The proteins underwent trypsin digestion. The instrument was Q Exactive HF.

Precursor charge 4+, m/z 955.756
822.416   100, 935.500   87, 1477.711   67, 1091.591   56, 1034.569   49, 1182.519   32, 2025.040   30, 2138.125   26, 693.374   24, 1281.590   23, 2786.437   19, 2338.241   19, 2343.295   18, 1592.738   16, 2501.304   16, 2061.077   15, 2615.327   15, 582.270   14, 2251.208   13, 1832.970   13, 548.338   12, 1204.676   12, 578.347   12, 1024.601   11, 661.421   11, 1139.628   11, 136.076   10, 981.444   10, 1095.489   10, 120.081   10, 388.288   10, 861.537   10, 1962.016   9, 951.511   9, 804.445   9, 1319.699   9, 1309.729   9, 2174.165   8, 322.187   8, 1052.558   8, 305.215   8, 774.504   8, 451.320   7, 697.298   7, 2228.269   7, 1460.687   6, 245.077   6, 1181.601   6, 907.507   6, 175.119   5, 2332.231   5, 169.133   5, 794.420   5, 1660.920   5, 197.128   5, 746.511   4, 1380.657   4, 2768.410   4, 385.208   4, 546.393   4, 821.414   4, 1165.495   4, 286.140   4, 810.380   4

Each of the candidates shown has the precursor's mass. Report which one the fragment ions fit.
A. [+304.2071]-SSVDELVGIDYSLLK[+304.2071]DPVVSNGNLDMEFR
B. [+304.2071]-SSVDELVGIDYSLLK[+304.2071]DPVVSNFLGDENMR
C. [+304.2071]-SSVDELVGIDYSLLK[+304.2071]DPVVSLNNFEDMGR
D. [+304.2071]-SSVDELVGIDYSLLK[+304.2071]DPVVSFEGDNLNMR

[+304.2071]-SSVDELVGIDYSLLK[+304.2071]DPVVSNGNLDMEFR, candidate A.

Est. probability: 99%
Ions assigned: 120.081 -> imm. F, 136.076 -> imm. Y, 169.133 -> PV-CO internal, 175.119 -> y1, 197.128 -> PV internal, 245.077 -> DE internal, 286.140 -> GID internal, 305.215 -> cleaved tag, 322.187 -> y2, 385.208 -> VGID internal, 546.393 -> LK[+304.2071] internal, 548.338 -> K[+304.2071]D internal, 578.347 -> b3, 582.270 -> y4, 661.421 -> LK[+304.2071]D internal, 693.374 -> b4, 697.298 -> y5, 746.511 -> SLLK[+304.2071] internal, 774.504 -> LLK[+304.2071]D internal, 794.420 -> a5, 810.380 -> y6, 822.416 -> b5, 907.507 -> a6, 935.500 -> b6, 981.444 -> y8, 1034.569 -> b7, 1091.591 -> b8, 1095.489 -> y9, 1165.495 -> y10-NH3, 1182.519 -> y10, 1204.676 -> b9, 1281.590 -> y11, 1319.699 -> b10, 1380.657 -> y12, 1460.687 -> y13-NH3, 1477.711 -> y13, 1592.738 -> y14, 2025.040 -> y15, 2138.125 -> y16, 2228.269 -> b15, 2251.208 -> y17, 2338.241 -> y18, 2343.295 -> b16, 2501.304 -> y19, 2768.410 -> y22-H2O, 2786.437 -> y22